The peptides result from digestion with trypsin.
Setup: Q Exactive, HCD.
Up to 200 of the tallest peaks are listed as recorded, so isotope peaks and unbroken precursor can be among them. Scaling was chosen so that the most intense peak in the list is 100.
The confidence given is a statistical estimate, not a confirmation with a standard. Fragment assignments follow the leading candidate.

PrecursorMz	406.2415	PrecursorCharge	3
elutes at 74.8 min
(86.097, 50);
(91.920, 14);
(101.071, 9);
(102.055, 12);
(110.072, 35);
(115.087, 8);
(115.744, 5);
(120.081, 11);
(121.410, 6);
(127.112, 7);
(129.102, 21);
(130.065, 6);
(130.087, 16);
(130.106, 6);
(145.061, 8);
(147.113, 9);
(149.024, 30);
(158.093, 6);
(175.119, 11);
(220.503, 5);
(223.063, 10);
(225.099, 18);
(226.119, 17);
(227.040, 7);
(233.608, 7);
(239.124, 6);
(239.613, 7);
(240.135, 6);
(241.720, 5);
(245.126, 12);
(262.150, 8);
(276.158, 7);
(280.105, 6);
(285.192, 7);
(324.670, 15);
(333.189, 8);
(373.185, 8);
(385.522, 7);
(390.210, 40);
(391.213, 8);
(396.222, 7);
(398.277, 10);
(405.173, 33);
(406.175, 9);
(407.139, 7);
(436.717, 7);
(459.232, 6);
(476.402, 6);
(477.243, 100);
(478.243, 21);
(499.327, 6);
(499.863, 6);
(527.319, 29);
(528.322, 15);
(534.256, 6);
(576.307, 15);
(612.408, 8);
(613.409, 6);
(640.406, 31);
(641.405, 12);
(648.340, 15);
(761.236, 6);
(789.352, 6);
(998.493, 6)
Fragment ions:
- y1 +R, 175.119
- y2 +S, 262.150
- y3 +A, 333.189
- y4 +G, 390.210
- y5 +S, 477.243
- y5++, 239.124
- y6 +V, 576.307
- b3 +KGV, 285.192
- b4 +L, 398.277
- b5 +E, 527.319
- b6 +I, 640.406
- y1-NH3, 158.093
- y2-NH3, 245.126
- y4-NH3, 373.185
- y5-H2O, 459.232
- a5, 499.327
- a6, 612.408
- int(SG), 145.061
- immonium L/I, 86.097
- immonium E, 102.055
- y4 M+1, 391.213
- y5 M+1, 478.243
- b5 M+1, 528.322
- a6 M+1, 613.409
- b6 M+1, 641.405
Rank 1: KGVLEIVSGASR with an M+1 precursor - 99%
Chemical formula: C52H94N16O17
Theoretical neutral mass: 1214.6983 Da
Matched intensity: 52%
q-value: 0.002
Precursor neutral mass: 1215.703 Da (M+1 peak)
Order not shown by the fragments: K1-V3